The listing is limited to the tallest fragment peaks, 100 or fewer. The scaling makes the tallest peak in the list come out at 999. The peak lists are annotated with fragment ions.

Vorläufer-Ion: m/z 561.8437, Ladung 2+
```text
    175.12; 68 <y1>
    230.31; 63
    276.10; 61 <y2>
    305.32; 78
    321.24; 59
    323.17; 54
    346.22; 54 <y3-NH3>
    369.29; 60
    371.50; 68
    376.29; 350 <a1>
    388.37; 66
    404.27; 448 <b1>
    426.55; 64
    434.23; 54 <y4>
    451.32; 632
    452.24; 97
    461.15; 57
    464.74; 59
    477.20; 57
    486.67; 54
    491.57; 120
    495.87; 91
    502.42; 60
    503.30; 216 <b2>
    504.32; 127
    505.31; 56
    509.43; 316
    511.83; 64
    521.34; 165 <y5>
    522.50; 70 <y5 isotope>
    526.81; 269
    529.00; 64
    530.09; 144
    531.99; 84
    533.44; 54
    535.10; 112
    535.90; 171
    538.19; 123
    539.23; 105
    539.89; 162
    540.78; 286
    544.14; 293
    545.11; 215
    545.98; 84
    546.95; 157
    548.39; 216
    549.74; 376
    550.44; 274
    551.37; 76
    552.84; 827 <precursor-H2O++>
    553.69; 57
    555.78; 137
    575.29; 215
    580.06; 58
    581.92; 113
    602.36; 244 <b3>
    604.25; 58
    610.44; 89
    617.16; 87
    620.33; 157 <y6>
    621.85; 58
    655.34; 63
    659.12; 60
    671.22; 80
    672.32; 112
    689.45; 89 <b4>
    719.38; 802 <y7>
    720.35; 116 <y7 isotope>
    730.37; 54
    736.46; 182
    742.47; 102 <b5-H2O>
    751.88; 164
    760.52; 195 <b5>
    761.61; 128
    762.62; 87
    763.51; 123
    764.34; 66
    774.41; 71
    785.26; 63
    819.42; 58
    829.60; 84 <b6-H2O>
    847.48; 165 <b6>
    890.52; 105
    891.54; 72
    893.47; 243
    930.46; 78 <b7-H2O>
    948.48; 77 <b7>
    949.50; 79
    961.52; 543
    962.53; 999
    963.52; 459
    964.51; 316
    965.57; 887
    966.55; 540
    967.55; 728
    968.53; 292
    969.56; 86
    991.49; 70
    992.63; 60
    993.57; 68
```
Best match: [+304.2071]-VVVSASTR (confidence 99%)
Theoretical neutral mass: 1121.6729 Da; Explained intensity: 25%; Backbone bonds with an ion: 7 of 7; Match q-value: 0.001; Taxon: Homo sapiens

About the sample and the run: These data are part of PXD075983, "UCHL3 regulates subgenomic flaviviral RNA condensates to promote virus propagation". The sample originates from Homo sapiens. Biotin-labelled proteins captured on streptavidin magnetic beads, eluted by boiling, digested, TMT labelled, peptides fractionated; LC-MS/MS on Q Exactive Orbitrap. Recorded for this sample: strain: HEK293; material: streptavidin pulldown of cell lysate; extract: biotinylated proteins (BASU proximity labelling, streptavidin enrichment); mixed conditions: ZIKV sfRNA-BoxB or control RNA motif, Zika virus or mock infection. Proteins were subjected to digestion with trypsin. MS instrument: Q Exactive HF | fragmentation: CID. Expect fragment mass errors of up to 0.5 m/z.